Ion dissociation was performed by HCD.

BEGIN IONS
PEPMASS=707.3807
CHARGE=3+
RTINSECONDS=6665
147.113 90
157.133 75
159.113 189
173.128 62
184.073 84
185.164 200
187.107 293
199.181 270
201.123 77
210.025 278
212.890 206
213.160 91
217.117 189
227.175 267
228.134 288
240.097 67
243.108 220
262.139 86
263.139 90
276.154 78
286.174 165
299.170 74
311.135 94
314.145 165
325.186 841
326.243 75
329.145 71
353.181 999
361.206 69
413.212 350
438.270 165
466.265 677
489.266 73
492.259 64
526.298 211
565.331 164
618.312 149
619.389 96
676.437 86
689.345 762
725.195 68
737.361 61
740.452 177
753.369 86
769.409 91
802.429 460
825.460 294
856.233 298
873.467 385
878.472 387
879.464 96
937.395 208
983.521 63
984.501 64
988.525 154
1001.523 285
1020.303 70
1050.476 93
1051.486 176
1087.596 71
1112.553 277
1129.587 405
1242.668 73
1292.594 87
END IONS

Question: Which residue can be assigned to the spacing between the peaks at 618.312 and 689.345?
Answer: Observed 71.033, residue mass 71.037, matched to alanine (A).

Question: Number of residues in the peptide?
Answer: 20 residues.

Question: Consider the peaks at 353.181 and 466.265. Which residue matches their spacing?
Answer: The distance between the peaks is 113.084, which fits the residue mass of leucine or isoleucine (L/I), 113.084.

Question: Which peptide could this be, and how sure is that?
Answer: [-17.0265]-QAGLLVQNAIQQAIAEQVDK - firm

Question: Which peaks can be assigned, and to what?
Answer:
  353.181 b4
  325.186 a4
  689.345 y6
  466.265 b5
  802.429 y7
  1129.587 y10
  878.472 b9
  873.467 y8
  413.212 int. VQNA
  228.134 int. VQ
  1001.523 y9
  1112.553 y10-NH3
  199.181 int. LL-CO
  227.175 int. LL
  243.108 int. QN
  185.164 int. LV-CO
  438.270 a5
  314.145 int. QNA
  565.331 b6
  618.312 y5
  311.135 int. AEQ-H2O
  213.160 int. LV
  147.113 y1
  262.139 y2
  326.243 int. LLV
  299.170 int. NAI
  1242.668 y11
  489.266 y4
  329.145 int. AEQ
  361.206 y3
  240.097 b3
  492.259 y9-H2O++
  984.501 y9-NH3
  983.521 y9-H2O

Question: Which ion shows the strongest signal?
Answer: The ion at m/z 353.181 is b4, corresponding to the first 4 residues (QAGL), charge 1+.